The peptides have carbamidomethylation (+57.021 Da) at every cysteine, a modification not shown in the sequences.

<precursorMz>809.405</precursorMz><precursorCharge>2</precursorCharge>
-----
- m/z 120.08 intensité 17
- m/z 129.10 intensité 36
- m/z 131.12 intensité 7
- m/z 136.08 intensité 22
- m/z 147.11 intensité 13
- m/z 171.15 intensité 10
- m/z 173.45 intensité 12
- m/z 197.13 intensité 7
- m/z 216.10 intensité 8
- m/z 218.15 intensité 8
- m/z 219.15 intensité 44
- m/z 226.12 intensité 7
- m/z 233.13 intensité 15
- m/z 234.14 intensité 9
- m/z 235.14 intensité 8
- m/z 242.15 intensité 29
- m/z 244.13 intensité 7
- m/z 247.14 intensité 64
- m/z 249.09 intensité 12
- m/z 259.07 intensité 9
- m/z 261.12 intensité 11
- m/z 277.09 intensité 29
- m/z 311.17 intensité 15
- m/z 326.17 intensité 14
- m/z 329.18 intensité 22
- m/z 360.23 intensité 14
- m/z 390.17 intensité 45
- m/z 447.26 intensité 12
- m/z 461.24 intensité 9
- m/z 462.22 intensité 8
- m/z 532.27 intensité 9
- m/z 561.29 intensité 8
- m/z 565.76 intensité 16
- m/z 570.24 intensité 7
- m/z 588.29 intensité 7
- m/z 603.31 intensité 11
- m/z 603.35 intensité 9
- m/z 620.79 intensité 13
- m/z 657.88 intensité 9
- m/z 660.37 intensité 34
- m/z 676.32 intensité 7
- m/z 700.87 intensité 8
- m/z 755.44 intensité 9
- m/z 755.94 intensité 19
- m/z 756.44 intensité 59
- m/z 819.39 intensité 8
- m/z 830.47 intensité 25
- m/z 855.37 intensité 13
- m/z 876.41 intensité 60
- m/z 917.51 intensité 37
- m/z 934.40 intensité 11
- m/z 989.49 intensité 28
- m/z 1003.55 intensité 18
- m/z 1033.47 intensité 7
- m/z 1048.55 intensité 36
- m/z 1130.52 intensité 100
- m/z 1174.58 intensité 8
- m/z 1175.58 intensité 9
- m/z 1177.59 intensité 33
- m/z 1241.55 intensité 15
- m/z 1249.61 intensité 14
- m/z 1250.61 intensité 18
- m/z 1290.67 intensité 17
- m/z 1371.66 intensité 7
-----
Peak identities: 120.08 immonium F | 129.10 y1-H2O+ | 147.11 y1+ | 219.15 a2+ | 247.14 b2+ | 326.17 int. PVE | 360.23 b3+ | 462.22 y4+ | 561.29 y5+ | 565.76 y10++ | 570.24 int. PVEED | 620.79 y11-H2O++ | 676.32 y6+ | 934.40 y8+ | 1033.47 y9+ | 1130.52 y10+ | 1241.55 y11-NH3+ | 1371.66 y12+
Peptide: FVIQPVEEDVADEK, confident, 98%
PTMs: none
Share of listed intensity explained: 33%
Organism: Sulfurospirillum multivorans
Residues the ladder does not order: F1-V2, A11-E13
Looks chimeric with: M[+15.9949]ELLNSLDKNPYIGSEAANEAK, charge 3, m/z 808.40; its peaks: 218.15 y2+ | 277.09 b2+ | 390.17 b3+ | 461.24 y4+ | 532.27 y5+ | 603.31 y6+ | 819.39 y8+ | 876.41 y9+ | 989.49 y10+ | 1174.58 b10+ | 1249.61 y12+

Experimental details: Organisms in this study: Sulfurospirillum multivorans and Sulfurospirillum cavolei NBRC 109482. Recorded for this sample: material: cells; extract: crude extract, short SDS gel cleanup. The protease used was trypsin. Spectra were recorded on Orbitrap Fusion using HCD fragmentation.